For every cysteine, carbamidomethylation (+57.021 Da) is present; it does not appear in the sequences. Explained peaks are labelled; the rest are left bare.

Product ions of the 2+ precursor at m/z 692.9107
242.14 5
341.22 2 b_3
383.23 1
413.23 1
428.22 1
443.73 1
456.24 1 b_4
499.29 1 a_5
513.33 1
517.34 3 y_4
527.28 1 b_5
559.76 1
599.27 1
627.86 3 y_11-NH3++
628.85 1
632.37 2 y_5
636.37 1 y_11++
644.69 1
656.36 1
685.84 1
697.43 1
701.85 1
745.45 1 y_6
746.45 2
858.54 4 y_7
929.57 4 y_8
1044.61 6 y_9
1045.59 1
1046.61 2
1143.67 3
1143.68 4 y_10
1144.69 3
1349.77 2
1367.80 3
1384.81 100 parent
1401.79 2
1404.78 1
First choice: LQVDALIDTIKR
Probability correct: 99%
Chemical formula: C61H109N17O19; Mass error: -1.2 ppm; Matched intensity: 78%; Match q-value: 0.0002; Taxon: Mus musculus

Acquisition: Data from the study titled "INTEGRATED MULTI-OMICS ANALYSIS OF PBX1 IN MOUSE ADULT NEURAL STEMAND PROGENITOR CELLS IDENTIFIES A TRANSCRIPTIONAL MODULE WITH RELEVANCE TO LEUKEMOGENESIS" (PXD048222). Sampled organism(s): Mus musculus. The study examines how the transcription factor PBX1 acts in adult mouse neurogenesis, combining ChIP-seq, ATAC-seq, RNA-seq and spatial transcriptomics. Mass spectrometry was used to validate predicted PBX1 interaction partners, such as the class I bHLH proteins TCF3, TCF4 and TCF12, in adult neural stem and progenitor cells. Protein cleavage by trypsin. Source instrument: timsTOF Pro 2. These are deconvoluted peaks, so an ion of higher charge, the precursor included, can appear at its 1+ m/z.